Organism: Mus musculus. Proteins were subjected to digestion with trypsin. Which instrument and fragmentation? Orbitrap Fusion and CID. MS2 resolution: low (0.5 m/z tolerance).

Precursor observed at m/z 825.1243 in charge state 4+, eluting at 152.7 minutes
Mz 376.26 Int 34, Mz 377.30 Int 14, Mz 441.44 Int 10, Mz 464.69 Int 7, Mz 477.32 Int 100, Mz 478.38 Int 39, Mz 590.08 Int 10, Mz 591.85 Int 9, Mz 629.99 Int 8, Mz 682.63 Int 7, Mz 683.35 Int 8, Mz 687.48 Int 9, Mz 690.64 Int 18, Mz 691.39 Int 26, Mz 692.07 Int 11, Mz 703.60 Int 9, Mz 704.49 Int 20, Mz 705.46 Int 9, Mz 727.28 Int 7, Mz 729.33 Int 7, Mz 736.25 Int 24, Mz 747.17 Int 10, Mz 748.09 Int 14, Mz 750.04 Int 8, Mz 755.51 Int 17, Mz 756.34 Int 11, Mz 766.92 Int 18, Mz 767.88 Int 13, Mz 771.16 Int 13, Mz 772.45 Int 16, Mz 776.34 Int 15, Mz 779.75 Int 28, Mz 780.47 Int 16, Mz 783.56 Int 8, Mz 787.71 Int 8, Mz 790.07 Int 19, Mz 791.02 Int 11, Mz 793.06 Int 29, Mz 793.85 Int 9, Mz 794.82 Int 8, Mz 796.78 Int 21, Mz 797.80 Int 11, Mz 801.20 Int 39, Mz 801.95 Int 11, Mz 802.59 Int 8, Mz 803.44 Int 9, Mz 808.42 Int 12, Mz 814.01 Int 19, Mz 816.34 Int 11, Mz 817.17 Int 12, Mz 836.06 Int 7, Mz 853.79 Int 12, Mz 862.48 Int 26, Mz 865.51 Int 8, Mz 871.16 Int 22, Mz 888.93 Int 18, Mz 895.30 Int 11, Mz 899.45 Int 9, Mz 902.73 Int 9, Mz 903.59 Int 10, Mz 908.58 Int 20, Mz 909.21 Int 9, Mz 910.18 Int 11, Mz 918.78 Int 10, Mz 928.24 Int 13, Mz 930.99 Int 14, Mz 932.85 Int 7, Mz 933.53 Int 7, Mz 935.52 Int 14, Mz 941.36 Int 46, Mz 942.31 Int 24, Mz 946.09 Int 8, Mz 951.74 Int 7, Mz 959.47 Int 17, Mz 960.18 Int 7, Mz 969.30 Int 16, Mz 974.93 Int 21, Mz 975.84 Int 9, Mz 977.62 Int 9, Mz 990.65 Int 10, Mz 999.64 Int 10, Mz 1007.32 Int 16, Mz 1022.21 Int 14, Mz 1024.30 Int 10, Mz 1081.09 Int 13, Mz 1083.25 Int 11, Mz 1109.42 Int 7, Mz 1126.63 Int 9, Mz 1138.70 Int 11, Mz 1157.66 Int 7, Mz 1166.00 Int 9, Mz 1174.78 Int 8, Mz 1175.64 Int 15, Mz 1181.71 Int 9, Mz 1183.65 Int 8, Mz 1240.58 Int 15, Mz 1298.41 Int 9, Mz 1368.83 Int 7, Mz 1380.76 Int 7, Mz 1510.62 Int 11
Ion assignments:
mz,ion
376.26,y1 +K(tmt)
477.32,y2 +T
704.49,y4 +NI
803.44,y5 +V
895.30,y13++
959.47,y14++ +E
1024.30,y15++ +E
1081.09,y16++ +N
1380.76,b10
1174.78,b18++
933.53,y6-NH3
1109.42,a8
478.38,y2 isotope
705.46,y4 isotope
Putative IDs:
#1 (tmt)-DVM(ox)SDETNNEETES(ph)PSQEFVNITK(tmt) (weak)
#2 (tmt)-DVM(ox)SDETNNEETESPS(ph)QEFVNITK(tmt) (very weak)
#3 (tmt)-DVM(ox)SDETNNEET(ph)ESPSQEFVNITK(tmt) (very weak)
Protein match: Microtubule-associated protein 1B (Map1b, P14873); Location: 1138-1161; Taxon: Mus musculus